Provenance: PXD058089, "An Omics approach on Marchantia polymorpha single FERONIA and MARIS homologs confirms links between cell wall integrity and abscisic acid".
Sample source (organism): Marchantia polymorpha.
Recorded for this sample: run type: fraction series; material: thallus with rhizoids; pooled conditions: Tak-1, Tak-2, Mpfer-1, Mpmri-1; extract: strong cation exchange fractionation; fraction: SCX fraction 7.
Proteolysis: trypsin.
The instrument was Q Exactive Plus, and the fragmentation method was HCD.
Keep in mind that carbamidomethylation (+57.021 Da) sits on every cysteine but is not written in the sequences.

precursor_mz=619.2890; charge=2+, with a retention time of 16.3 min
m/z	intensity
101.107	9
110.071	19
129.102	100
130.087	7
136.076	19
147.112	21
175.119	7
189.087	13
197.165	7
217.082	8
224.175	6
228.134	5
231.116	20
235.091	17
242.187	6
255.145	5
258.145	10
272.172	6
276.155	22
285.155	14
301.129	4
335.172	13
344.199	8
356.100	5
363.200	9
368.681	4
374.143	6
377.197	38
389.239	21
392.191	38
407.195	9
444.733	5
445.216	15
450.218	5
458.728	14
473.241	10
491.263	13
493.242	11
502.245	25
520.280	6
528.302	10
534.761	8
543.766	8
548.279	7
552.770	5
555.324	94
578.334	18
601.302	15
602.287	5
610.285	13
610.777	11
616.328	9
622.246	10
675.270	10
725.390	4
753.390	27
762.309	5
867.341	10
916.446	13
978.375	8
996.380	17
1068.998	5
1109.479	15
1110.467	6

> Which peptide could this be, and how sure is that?
KLESSAHYSTD
Estimated probability: 0.99

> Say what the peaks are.
* 101.107 = a1
* 110.071 = Imm-H
* 136.076 = Imm-Y
* 217.082 = y2-H2O
* 224.175 = b2-H2O
* 235.091 = y2
* 242.187 = b2
* 368.681 = b7-NH3++
* 377.197 = b7++
* 450.218 = b8-NH3++
* 458.728 = b8++
* 493.242 = b9-H2O++
* 502.245 = b9++
* 543.766 = b10-H2O++
* 552.770 = b10++
* 610.285 = precursor-H2O++
* 610.777 = precursor-NH3++
* 616.328 = b6
* 622.246 = y5
* 675.270 = y6-H2O
* 725.390 = a7
* 753.390 = b7
* 762.309 = y7-H2O
* 867.341 = y8
* 916.446 = b8
* 978.375 = y9-H2O
* 996.380 = y9
* 1109.479 = y10

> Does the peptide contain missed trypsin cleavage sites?
missed=1; after K1.

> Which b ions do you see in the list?
b2, b6, b7, b8, b9 and b10.